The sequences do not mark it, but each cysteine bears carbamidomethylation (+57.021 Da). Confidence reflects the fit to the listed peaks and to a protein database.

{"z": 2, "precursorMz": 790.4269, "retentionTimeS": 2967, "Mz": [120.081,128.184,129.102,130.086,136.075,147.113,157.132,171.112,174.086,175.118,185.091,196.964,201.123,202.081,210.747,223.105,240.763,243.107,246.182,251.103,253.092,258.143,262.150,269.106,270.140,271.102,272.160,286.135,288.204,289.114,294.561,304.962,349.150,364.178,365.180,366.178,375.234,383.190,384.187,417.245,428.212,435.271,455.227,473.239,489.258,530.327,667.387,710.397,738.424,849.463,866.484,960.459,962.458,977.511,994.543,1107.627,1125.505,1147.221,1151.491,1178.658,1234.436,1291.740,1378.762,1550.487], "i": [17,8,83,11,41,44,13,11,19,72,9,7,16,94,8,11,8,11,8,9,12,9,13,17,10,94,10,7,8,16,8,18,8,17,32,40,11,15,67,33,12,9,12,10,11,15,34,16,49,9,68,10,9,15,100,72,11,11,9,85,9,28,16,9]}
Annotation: a2 (174.086), y1 (175.118), SL internal (201.123), b2 (202.081), b3-H2O (271.102), SLA internal (272.160), b3 (289.114), b4-H2O (384.187), y3 (417.245), AHLL internal (435.271), b5-H2O (455.227), b5 (473.239), y8-NH3^2 (489.258), y4 (530.327), y5 (667.387), y6 (738.424), y7-NH3 (849.463), y7 (866.484), y8-NH3 (977.511), y8 (994.543), y9 (1107.627), y10 (1178.658), y11 (1291.740), y12 (1378.762)
Best match: NSSLALQQAHLLER [almost certain, 99%]
Modifications: none
Molecular formula: C67H114N22O22
Backbone bonds with an ion: 11 of 13
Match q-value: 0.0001
Source protein: Huntingtin (Htt, P42859)
Location: 599-612
Species: Mus musculus
Measured neutral mass: 1578.839 Da
Residues the ladder does not order: N1-S2, L12-E13

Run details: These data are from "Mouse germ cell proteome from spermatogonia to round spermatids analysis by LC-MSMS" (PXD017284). Species sampled: Mus musculus. The proteins were cleaved with trypsin. Instrument and fragmentation method: Q Exactive HF, HCD.